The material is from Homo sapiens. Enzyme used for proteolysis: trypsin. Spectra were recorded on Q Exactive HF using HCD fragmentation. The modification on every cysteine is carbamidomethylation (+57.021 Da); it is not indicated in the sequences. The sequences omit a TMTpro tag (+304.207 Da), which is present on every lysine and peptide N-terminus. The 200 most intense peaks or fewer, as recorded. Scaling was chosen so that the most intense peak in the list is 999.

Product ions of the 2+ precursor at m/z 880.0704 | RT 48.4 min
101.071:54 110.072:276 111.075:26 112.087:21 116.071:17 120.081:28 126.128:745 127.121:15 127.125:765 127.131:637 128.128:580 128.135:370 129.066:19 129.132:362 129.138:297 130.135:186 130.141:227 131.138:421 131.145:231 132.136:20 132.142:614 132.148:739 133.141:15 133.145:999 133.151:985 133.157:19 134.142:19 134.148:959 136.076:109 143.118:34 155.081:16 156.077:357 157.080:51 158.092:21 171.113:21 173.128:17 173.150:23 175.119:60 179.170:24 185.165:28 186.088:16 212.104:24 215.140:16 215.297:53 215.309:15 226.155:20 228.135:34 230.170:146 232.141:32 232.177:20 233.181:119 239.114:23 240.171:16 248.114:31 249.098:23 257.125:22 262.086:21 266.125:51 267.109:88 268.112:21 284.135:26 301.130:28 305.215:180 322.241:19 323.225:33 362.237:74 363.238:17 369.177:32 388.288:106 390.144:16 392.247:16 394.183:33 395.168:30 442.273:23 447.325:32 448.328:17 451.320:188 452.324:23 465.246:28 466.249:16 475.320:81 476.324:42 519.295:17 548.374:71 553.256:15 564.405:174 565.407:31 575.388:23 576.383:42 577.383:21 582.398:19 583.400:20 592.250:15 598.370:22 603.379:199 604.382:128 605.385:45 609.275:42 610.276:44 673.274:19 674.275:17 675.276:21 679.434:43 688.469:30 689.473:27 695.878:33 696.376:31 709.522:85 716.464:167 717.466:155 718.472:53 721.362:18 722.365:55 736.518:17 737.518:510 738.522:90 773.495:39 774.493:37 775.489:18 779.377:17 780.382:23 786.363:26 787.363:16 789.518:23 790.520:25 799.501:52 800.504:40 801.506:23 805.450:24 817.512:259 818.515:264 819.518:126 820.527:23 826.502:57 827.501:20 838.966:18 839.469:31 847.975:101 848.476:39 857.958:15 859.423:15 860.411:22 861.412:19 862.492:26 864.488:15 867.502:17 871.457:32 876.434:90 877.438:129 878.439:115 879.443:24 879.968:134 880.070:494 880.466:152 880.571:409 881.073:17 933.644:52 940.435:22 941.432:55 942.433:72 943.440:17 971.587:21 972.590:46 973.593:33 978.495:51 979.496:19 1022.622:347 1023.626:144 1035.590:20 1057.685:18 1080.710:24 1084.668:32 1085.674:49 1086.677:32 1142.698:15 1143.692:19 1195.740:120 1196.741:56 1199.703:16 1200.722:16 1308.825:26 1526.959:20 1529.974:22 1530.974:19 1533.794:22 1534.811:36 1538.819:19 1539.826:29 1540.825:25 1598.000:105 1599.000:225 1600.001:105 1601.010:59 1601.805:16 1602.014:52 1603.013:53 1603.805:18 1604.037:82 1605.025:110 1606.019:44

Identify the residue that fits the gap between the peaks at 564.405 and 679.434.
The difference is 115.029, which corresponds to aspartate (D), residue mass 115.027.

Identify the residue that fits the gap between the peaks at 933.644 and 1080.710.
The interval measures 147.066 and matches phenylalanine (F), residue mass 147.068.

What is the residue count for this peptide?
A total of 7 residues.

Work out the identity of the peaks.
120.081,imm. F
126.128,tag reporter
127.121,tag reporter
127.125,tag reporter
127.131,tag reporter
128.128,tag reporter
128.135,tag reporter
129.132,tag reporter
129.138,tag reporter
130.135,tag reporter
130.141,tag reporter
131.138,tag reporter
131.145,tag reporter
132.136,tag reporter
132.142,tag reporter
132.148,tag reporter
133.141,tag reporter
133.145,tag reporter
133.151,tag reporter
133.157,tag reporter
134.142,tag reporter
134.148,tag reporter
305.215,cleaved tag
451.320,y1
452.324,y1+i
564.405,y2
565.407,y2+i
598.370,b5^2
679.434,y3
709.522,a1
737.518,b1
738.522,b1+i
826.502,y4
827.501,y4+i
880.070,parent^2
880.571,parent^2+i
881.073,parent^2+2i
933.644,b3
1022.622,y6
1023.626,y6+i
1080.710,b4
1195.740,b5
1196.741,b5+i
1308.825,b6

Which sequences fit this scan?
KPVFDLK
Match probability: 0.85
Alternative assignments: none

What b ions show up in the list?
b1, b3, b4, b5 and b6.

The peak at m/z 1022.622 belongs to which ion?
m/z 1022.622 represents y6, namely the last 6 residues (PVFDLK), charge 1+.

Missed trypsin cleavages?
Zero missed sites.

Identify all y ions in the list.
y1, y2, y3, y4 and y6.